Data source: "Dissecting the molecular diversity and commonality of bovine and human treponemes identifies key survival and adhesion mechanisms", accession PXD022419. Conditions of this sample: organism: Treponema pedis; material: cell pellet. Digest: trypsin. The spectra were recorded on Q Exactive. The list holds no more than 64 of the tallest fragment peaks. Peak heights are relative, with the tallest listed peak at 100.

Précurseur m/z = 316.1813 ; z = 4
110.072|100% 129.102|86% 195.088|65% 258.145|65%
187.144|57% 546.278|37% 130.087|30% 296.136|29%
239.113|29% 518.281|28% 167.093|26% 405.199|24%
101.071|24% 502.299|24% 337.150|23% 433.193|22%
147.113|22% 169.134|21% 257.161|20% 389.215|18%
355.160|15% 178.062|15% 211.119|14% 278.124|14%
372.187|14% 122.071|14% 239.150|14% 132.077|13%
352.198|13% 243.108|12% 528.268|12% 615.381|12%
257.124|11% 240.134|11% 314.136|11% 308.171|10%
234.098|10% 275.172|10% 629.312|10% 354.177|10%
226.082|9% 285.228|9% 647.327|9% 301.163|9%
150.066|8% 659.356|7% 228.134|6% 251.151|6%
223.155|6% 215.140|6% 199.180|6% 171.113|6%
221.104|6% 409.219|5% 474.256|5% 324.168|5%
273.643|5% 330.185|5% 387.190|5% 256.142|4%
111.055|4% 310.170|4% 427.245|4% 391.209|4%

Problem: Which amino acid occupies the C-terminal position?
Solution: Lysine, written K.

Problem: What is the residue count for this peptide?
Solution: 11 residues long.

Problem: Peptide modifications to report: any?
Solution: No, there is none to report.

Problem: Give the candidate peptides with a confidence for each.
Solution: {"TLGHTHLLNQK": 0.99}

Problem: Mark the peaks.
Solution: 101.071 (immonium Q), 110.072 (immonium H), 129.102 (y1-H2O), 130.087 (y1-NH3), 147.113 (y1), 187.144 (a2), 215.140 (b2), 257.161 (y2-H2O), 258.145 (y2-NH3), 275.172 (y2), 278.124 (int(GHT-H2O)), 296.136 (int(GHT)), 308.171 (int(LGH)), 324.168 (b6(2+)), 352.198 (int(THL)), 372.187 (y3-NH3), 389.215 (y3), 391.209 (b4-H2O), 409.219 (b4), 427.245 (y7(2+)), 433.193 (int(GHTH)), 502.299 (y4), 615.381 (y5), 629.312 (b6-H2O), 647.327 (b6)

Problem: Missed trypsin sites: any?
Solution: It has none.

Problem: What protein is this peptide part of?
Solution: Flagellin (TPE_2046, S5ZW21, Treponema pedis), residues 9 to 19.